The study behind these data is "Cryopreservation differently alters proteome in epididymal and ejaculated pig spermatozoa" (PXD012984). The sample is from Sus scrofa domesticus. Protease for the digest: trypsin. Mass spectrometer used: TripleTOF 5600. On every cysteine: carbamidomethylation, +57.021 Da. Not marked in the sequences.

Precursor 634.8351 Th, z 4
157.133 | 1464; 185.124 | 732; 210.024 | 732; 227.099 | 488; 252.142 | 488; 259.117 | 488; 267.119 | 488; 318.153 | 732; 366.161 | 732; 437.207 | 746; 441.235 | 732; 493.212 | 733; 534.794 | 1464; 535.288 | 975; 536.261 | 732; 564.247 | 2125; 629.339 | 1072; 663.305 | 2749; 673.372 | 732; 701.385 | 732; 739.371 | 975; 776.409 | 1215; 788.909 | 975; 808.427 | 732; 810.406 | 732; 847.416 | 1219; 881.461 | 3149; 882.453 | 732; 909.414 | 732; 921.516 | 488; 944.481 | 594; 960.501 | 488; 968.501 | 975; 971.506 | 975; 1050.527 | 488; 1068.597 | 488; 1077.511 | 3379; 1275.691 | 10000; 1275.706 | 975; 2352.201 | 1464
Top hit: IAPEEHAVLVSDPPLSPHTNREK, probability 90%
PTMs: none
Calculated monoisotopic mass: 2535.3082 Da
Intensity explained: 51%
Bond coverage: 8 of 22
Protein: Actin-like protein 7A (ACTL7A, A0A8D1FNL3)
Location: 164-186
Organism: Sus scrofa
Observed mass: 2535.311 Da
Assigned peaks: 157.13 = a2, 441.24 = y7 2+, 564.25 = internal-PEEHA, 629.34 = y5-H2O, 739.37 = y13 2+, 788.91 = y14 2+, 808.43 = y22 3+, 847.42 = b8, 881.46 = y7, 960.50 = b9, 968.50 = y8, 1275.69 = y11, 2352.20 = y21